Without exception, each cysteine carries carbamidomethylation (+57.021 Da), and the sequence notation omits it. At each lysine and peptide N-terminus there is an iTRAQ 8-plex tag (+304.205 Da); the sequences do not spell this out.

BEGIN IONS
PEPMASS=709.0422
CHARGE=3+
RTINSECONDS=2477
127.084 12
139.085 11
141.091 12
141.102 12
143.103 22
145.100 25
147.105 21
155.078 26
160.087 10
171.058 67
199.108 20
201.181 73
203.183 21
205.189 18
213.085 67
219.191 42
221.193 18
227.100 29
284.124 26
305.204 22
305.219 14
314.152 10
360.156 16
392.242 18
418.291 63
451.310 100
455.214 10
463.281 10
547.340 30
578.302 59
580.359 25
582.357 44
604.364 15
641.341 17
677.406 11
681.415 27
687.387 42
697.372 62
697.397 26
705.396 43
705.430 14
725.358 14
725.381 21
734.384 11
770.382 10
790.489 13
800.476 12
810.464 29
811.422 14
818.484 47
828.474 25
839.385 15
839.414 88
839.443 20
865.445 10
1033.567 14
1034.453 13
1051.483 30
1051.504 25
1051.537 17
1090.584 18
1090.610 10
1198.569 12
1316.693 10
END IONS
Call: SADFNPDFVFTEK, strong, 90%
Mods: only the fixed ones; Molecular formula: C84[13C]14H145N21[15N]2O29; Monoisotopic mass: 2124.0989 Da; Intensity explained: 29%; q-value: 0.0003; Source protein: Probable ATP-dependent RNA helicase DDX27 (Ddx27, Q921N6); Location: 48-60; Neutral mass: 2124.105 Da; Order not shown by the fragments: P6-D7
Ions assigned: 360.16 internal-PDF, 392.24 b1, 451.31 y1, 463.28 b2, 578.30 b3, 580.36 y2, 681.42 y3, 725.38 b4, 810.46 y4-H2O, 811.42 a5, 828.47 y4, 839.41 b5, 1034.45 b7-NH3, 1051.50 b7, 1198.57 b8

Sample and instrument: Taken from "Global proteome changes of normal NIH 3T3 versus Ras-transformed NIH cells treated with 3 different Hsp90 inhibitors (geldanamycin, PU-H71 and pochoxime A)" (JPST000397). The sample material stems from Mus musculus. Cell pellets after 24 h inhibitor or DMSO treatment; tryptic digestion, iTRAQ 8-plex labelling, peptide fractionation, LC-MS/MS on TripleTOF 5600, quantification with ProteinPilot. Recorded for this sample: material: cultured fibroblast cells; time: 24 h treatment; medium: DMEM with 10% fetal bovine serum; mixed in run: normal NIH-3T3 and Ras-transformed NIH-3T3 cells treated with vehicle (DMSO), geldanamycin, PU-H71 or pochoxime A. Protease for the digest: trypsin. Source instrument: TripleTOF 5600.